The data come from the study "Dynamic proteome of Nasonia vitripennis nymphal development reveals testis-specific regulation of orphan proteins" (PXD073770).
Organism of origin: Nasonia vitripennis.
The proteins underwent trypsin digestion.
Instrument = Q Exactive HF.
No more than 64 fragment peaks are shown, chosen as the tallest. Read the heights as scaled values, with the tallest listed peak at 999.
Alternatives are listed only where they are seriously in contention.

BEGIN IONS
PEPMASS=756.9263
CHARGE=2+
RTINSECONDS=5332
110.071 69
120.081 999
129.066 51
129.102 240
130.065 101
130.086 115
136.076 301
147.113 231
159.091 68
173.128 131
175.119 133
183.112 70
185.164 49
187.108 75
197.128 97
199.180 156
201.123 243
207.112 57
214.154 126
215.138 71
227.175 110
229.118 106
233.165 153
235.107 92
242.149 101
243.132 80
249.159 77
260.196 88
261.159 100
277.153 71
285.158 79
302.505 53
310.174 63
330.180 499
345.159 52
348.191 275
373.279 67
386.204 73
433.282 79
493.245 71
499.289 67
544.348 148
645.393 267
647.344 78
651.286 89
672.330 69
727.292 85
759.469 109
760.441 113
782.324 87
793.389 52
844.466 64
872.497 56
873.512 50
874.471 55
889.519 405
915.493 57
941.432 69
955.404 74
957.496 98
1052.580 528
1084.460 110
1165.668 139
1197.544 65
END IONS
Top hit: LSFLYMITGNLIK
Assignment confidence: 99%
PTMs: none; Calculated monoisotopic mass: 1511.8422 Da; Precursor mass error: -2.7 ppm; Share of listed intensity explained: 68%; Backbone bonds with an ion: 9 of 12; From protein: Coatomer subunit alpha (A0A7M7H8T3); Measured neutral mass: 1511.838 Da
Peak assignments: 147.113 = y1; 260.196 = y2; 373.279 = y3; 544.348 = y5; 645.393 = y6; 889.519 = y8; 1052.580 = y9; 1165.668 = y10; 201.123 = b2; 348.191 = b3; 129.102 = y1-H2O; 130.086 = y1-NH3; 872.497 = y8-NH3; 183.112 = b2-H2O; 330.180 = b3-H2O; 173.128 = a2; 197.128 = internal IT-H2O; 199.180 = internal LI-CO; 207.112 = internal SF-CO; 215.138 = internal IT; 227.175 = internal LI; 233.165 = internal FL-CO; 235.107 = internal SF; 249.159 = internal LY-CO; 261.159 = internal FL; 277.153 = internal LY; 386.204 = internal ITGN; 120.081 = immonium F; 136.076 = immonium Y